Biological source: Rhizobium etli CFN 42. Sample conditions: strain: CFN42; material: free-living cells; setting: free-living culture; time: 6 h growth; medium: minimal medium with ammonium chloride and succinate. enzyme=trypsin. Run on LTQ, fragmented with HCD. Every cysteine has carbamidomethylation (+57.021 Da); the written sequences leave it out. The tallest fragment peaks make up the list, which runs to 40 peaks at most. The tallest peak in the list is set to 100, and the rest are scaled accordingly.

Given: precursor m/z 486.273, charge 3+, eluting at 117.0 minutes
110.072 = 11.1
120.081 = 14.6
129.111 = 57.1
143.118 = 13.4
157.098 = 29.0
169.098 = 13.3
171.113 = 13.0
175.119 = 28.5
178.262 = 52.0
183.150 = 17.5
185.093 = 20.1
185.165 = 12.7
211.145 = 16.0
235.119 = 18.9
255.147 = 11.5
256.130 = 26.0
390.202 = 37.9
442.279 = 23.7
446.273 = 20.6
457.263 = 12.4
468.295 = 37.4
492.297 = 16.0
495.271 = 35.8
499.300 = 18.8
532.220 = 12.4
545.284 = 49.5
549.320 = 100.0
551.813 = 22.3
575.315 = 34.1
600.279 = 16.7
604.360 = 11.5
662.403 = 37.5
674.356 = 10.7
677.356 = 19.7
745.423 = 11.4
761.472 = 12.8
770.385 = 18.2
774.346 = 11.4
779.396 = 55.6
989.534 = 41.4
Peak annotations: {"y1+ +R": 175.119, "y4+ +PSW": 545.284, "y6+ +PH": 779.396, "y6++": 390.202, "y8+ +PL": 989.534, "y8++": 495.271, "y9++ +L": 551.813, "y12+++ +PAV": 457.263, "b2+ +SP": 185.093, "b3+ +A": 256.130, "a2+": 157.098, "imm(H)": 110.072}
Proposed sequence: SPAVLPLPHPSWR
Confidence: near certain
Could also be: none
PTMs: none
Monoisotopic mass: 1455.7987 Da
Share of listed intensity explained: 36%
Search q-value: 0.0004
Species: Rhizobium etli
Precursor neutral mass: 1455.797 Da
Likely co-fragmented peptide: HIAYDIGIEGLTR (3+, m/z 486.60): y4+ 446.273, y5+ 575.315, b5+ 600.279, y7+ 745.423, b7+ 770.385